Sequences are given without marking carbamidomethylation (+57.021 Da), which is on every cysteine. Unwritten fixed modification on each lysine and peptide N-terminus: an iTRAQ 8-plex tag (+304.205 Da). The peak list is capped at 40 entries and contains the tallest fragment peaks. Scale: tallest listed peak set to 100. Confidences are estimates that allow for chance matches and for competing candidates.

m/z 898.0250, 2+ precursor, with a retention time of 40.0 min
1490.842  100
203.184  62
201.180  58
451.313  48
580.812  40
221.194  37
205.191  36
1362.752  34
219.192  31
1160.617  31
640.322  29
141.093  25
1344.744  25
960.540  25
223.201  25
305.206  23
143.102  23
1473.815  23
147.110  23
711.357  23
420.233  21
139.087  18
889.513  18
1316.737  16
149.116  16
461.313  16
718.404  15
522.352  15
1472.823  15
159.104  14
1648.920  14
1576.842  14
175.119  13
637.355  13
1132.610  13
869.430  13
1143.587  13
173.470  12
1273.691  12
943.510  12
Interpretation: RQELEAELAK
Est. probability: 99%
Formula: C64[13C]14H135N21[15N]2O24; Bond coverage: 6 of 9; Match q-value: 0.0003; Measured neutral mass: 1794.035 Da; Order taken from the database: Q2-E3, L4-E5, A6-E7
Fragment matches: 451.313 -> y1, 461.313 -> b1, 522.352 -> y2, 580.812 -> b7(2+), 637.355 -> b8(2+), 718.404 -> b3, 889.513 -> prec-NH3(2+), 943.510 -> b5-NH3, 960.540 -> b5, 1143.587 -> b7-NH3, 1160.617 -> b7, 1273.691 -> b8, 1316.737 -> y9-H2O, 1344.744 -> b9

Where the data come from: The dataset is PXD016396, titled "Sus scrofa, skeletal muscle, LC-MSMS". The sample was sourced from Sus scrofa domesticus. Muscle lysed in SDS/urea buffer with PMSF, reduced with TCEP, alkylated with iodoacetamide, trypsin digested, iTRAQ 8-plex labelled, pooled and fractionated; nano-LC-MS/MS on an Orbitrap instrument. Sample conditions: run type: fraction series; strain: Duroc x Landrace x Large White crossbred; material: longissimus dorsi skeletal muscle; multiplexed diets: control (1.31% lysine), lysine deficiency (0.83% lysine), lysine rescue, pooled reference; fraction: 8. Protein digestion was performed with trypsin. Run on Orbitrap Fusion, fragmented with HCD.